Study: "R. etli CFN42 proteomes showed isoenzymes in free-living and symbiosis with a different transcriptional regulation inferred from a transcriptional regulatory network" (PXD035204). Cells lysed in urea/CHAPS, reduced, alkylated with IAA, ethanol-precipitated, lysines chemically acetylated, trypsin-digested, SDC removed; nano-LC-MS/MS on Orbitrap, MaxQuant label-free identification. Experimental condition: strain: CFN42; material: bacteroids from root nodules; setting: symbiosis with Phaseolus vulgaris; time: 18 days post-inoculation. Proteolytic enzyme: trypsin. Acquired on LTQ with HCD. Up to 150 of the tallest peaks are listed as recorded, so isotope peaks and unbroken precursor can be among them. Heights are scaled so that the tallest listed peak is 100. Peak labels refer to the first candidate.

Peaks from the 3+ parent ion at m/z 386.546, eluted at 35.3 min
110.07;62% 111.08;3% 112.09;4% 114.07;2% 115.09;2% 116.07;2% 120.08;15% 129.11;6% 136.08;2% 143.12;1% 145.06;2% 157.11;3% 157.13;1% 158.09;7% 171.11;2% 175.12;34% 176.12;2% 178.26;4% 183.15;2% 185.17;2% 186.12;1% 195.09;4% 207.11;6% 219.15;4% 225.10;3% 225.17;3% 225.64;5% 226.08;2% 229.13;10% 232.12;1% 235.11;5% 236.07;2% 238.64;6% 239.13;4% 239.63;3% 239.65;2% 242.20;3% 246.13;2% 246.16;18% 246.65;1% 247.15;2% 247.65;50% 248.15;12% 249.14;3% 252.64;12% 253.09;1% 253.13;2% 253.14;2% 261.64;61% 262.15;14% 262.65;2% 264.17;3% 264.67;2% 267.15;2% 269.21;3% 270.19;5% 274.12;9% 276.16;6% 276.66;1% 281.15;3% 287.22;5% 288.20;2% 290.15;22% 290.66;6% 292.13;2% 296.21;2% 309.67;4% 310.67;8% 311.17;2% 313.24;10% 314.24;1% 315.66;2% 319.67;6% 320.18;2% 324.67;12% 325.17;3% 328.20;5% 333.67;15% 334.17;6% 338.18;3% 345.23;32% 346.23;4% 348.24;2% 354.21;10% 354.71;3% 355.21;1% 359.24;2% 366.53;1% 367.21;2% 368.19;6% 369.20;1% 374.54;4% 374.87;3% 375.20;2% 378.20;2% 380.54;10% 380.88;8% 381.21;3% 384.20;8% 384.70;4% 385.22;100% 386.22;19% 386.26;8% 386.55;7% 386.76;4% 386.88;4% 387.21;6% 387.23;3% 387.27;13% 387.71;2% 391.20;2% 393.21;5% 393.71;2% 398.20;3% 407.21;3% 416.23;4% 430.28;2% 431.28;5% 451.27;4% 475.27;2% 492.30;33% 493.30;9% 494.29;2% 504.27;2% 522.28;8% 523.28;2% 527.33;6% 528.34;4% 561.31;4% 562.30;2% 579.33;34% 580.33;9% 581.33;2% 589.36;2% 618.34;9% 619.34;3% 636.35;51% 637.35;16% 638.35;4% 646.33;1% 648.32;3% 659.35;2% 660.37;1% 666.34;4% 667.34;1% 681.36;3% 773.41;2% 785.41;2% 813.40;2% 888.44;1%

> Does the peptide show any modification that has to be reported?
The answer is no.

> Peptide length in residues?
Residue count: 10.

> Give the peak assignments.
175.12 y1, 246.16 y2, 345.23 y3, 492.30 y4, 246.65 y4^2+, 579.33 y5, 636.35 y6, 773.41 y7, 888.44 y8, 270.19 b2, 522.28 b4, 261.64 b4^2+, 290.15 b5^2+, 666.34 b6, 333.67 b6^2+, 813.40 b7, 407.21 b7^2+, 157.11 y1-H2O, 158.09 y1-NH3, 229.13 y2-NH3, 328.20 y3-NH3, 475.27 y4-NH3, 562.30 y5-NH3, 618.34 y6-H2O, 309.67 y6-H2O^2+, 378.20 y7-H2O^2+, 367.21 b3-H2O, 368.19 b3-NH3, 504.27 b4-H2O, 252.64 b4-H2O^2+, 253.13 b4-NH3^2+, 281.15 b5-H2O^2+, 648.32 b6-H2O, 324.67 b6-H2O^2+, 398.20 b7-H2O^2+, 242.20 a2, 494.29 a4, 785.41 a7, 380.54 precursor-H2O^3+, 386.55 precursor^3+, 143.12 int VA-CO, 145.06 int GS, 171.11 int VA, 195.09 int HG, 207.11 int SF-CO, 219.15 int FV-CO, 225.10 int DH-CO, 235.11 int SF, 247.15 int FV, 253.09 int DH, 274.12 int GSF-H2O, 292.13 int GSF, 391.20 int GSFV, 110.07 imm(H), 112.09 imm(R-NH3), 120.08 imm(F), 111.08 imm(H) M+1, 176.12 y1 M+1, 253.14 b4-H2O^2+ M+1, 262.15 b4^2+ M+1, 262.65 b4^2+ M+2, 290.66 b5^2+ M+1, 325.17 b6-H2O^2+ M+1, 334.17 b6^2+ M+1, 346.23 y3 M+1, 369.20 b3-NH3 M+1, 380.88 precursor-H2O^3+ M+1, 381.21 precursor-H2O^3+ M+2, 386.88 precursor^3+ M+1, 493.30 y4 M+1, 523.28 b4 M+1, 580.33 y5 M+1, 581.33 y5 M+2, 619.34 y6-H2O M+1, 637.35 y6 M+1, 667.34 b6 M+1

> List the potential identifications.
RIDHGSFVAR (very strong)

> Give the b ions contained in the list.
b2, b4, b5, b6 and b7.

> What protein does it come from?
Agmatinase protein (speB1, Q2K9W6), residues 191 to 200.